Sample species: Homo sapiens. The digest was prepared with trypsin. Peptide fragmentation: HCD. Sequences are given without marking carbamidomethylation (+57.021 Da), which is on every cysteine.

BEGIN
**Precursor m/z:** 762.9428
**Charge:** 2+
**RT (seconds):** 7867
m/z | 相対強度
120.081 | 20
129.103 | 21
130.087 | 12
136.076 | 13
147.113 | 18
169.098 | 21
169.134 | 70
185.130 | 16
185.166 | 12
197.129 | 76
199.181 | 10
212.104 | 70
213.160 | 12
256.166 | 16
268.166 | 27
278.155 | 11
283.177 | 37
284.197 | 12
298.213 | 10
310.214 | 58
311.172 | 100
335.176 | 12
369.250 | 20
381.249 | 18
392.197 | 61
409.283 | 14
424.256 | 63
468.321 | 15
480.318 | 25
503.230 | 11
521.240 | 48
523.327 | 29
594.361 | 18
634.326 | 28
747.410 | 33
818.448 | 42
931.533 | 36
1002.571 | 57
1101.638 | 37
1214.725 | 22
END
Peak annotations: 129.103 y1-18; 130.087 y1-17; 147.113 y1; 169.134 int. PV-28; 185.130 int. AL; 185.166 int. VL-28; 197.129 int. PV; 212.104 b2; 213.160 int. VL; 256.166 int. ALA; 278.155 y2; 283.177 a3; 284.197 int. LVA; 298.213 int. LAL; 310.214 int. PVL; 311.172 b3; 335.176 y3; 369.250 int. ALAL; 392.197 y4; 409.283 int. PVLV; 424.256 b4; 480.318 int. PVLVA; 503.230 y5-18; 521.240 y5; 523.327 b5; 594.361 b6; 634.326 y6; 747.410 y7; 818.448 y8; 931.533 y9; 1002.571 y10; 1101.638 y11; 1214.725 y12
Sequence: [Carbamyl]-APVLVALALIEGGMK - 99%
Theoretical neutral mass: 1523.8745 Da
Error: -2.3 ppm
Matched intensity: 90%
Cleavages seen: 13 of 14
Organism: Homo sapiens
Measured neutral mass: 1523.871 Da
Residues the ladder does not order: A1-P2